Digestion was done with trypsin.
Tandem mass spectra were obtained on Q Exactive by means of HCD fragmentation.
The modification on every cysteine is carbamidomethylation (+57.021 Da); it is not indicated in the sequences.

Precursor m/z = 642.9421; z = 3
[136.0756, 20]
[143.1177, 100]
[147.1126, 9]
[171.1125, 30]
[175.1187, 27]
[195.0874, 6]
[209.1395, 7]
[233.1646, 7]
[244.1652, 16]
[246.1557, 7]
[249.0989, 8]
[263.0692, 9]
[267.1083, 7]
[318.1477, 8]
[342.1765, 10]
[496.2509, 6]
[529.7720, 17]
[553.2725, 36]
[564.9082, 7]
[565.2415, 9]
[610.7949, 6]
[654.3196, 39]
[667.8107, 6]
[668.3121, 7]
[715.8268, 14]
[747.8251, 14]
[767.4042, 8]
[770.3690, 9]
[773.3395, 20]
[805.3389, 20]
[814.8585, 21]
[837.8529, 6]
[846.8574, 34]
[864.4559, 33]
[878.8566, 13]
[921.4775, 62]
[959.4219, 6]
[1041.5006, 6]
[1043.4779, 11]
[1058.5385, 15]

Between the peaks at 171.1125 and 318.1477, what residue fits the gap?
A residue mass of 147.0354, that of methionine (M) with oxidation, matches the observed gap of 147.0352.

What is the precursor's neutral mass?
First m/z − 1.00728, then × 3: 1925.804 Da.

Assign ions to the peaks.
136.0756 (imm. Y), 143.1177 (a2), 171.1125 (b2), 175.1187 (y1), 195.0874 (int. HG), 246.1557 (y2), 249.0989 (int. EH-H2O), 263.0692 (int. M(ox)D), 267.1083 (int. EH), 318.1477 (b3), 496.2509 (y4), 529.7720 (y10²⁺), 553.2725 (y5), 654.3196 (y6), 667.8107 (y12²⁺), 668.3121 (y12²⁺+i), 715.8268 (y13-CH4SO²⁺), 747.8251 (y13²⁺), 767.4042 (y7), 773.3395 (y14-CH4SO²⁺), 805.3389 (y14²⁺), 846.8574 (y15-CH4SO²⁺), 864.4559 (y8), 878.8566 (y15²⁺), 921.4775 (y9), 1041.5006 (y10-NH3), 1058.5385 (y10)

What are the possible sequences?
1. GIM(ox)DCM(ox)EHGPLTGSYAR: very strong, 99%